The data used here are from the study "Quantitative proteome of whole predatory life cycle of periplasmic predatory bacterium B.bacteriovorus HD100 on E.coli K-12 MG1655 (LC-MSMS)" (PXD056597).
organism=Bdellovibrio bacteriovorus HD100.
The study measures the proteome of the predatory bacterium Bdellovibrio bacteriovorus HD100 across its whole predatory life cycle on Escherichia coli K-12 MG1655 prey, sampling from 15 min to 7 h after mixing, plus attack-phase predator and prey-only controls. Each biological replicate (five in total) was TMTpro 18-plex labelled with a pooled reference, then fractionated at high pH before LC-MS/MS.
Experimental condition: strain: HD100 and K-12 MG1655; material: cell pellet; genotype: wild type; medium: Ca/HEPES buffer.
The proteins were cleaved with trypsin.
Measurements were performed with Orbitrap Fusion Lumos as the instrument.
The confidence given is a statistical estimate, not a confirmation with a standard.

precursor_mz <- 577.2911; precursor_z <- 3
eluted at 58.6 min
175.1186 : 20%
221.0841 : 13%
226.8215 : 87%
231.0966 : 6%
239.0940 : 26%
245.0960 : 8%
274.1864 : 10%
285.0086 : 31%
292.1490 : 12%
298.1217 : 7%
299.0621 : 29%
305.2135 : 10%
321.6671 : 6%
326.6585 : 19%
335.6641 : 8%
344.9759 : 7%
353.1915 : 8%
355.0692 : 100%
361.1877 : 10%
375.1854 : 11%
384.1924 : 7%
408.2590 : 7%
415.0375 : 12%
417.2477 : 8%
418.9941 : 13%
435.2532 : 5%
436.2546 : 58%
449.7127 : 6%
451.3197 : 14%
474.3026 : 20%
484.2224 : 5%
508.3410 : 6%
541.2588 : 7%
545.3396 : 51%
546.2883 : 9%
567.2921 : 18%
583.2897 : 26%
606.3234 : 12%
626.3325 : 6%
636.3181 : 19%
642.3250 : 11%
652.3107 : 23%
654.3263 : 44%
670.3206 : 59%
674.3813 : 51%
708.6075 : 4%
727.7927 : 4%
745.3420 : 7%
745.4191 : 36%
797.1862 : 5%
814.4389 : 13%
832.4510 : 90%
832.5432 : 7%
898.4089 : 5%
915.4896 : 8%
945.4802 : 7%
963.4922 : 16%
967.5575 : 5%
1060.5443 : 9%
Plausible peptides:
1) (+304.21)-MM(+15.99)SPMSAEATVVR: fairly confident
Mods: a TMTpro tag on the N-terminus and oxidation on M2; Chemical formula: C65[13C]7H125N17[15N]2O23S3; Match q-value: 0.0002; From protein: Lon protease (lon, Q6MH16); Residues: 278-290; Neutral mass: 1728.851 Da; Order not fixed by the main ion series: T10-V11
Ion assignments: 175.1186 is y(1) | 274.1864 is y(2) | 305.2135 is tag ion | 408.2590 is a(1) | 436.2546 is b(1) | 474.3026 is y(4) | 545.3396 is y(5) | 583.2897 is b(2) | 606.3234 is b(3)-CH4SO | 642.3250 is a(3) | 652.3107 is b(3)-H2O | 670.3206 is b(3) | 674.3813 is y(6) | 745.4191 is y(7) | 814.4389 is y(8)-H2O | 832.4510 is y(8) | 898.4089 is b(5) | 945.4802 is y(9)-H2O | 963.4922 is y(9) | 1060.5443 is y(10)